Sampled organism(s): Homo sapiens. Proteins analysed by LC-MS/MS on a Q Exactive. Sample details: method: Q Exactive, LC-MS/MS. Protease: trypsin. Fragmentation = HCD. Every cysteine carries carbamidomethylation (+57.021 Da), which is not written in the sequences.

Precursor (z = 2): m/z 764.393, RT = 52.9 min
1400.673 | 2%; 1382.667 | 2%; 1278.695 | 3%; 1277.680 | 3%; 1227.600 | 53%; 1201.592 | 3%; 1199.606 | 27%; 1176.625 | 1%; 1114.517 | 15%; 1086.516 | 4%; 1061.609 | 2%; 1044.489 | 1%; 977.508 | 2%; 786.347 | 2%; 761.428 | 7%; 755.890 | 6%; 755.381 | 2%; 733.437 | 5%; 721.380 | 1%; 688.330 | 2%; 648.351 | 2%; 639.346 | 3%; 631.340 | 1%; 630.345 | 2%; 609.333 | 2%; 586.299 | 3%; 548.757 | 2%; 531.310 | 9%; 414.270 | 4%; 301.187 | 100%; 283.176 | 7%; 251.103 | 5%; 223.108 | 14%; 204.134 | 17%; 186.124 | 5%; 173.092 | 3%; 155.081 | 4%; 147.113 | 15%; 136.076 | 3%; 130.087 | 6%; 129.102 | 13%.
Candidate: SYTDYRVGTALPGK
Conf.: high
Mods: none; Calculated mass: 1526.7729 Da; Backbone bonds with an ion: 7 of 13; Protein: 1,4-alpha-glucan-branching enzyme (GBE1, Q04446); Residues: 632-645; Taxon: Homo sapiens; Observed mass: 1526.771 Da
Peak identities:
1400.673 | 2% unassigned; 1382.667 | 2% unassigned; 1278.695 | 3% unassigned; 1277.680 | 3% y12+; 1227.600 | 53% b11+; 1201.592 | 3% unassigned; 1199.606 | 27% a11+; 1176.625 | 1% unassigned; 1114.517 | 15% b10+; 1086.516 | 4% a10+; 1061.609 | 2% y10+; 1044.489 | 1% unassigned; 977.508 | 2% unassigned; 786.347 | 2% b6+; 761.428 | 7% unassigned; 755.890 | 6% unassigned; 755.381 | 2% p-H2O++; 733.437 | 5% unassigned; 721.380 | 1% unassigned; 688.330 | 2% unassigned; 648.351 | 2% unassigned; 639.346 | 3% y12++; 631.340 | 1% unassigned; 630.345 | 2% y12-H2O++; 609.333 | 2% unassigned; 586.299 | 3% unassigned; 548.757 | 2% b10-H2O++; 531.310 | 9% y10++; 414.270 | 4% y4+; 301.187 | 100% y3+; 283.176 | 7% y3-H2O+; 251.103 | 5% b2+; 223.108 | 14% a2+; 204.134 | 17% y2+; 186.124 | 5% y2-H2O+; 173.092 | 3% int(TA); 155.081 | 4% int(PG); 147.113 | 15% y1+; 136.076 | 3% imm Y; 130.087 | 6% y1-NH3+; 129.102 | 13% y1-H2O+.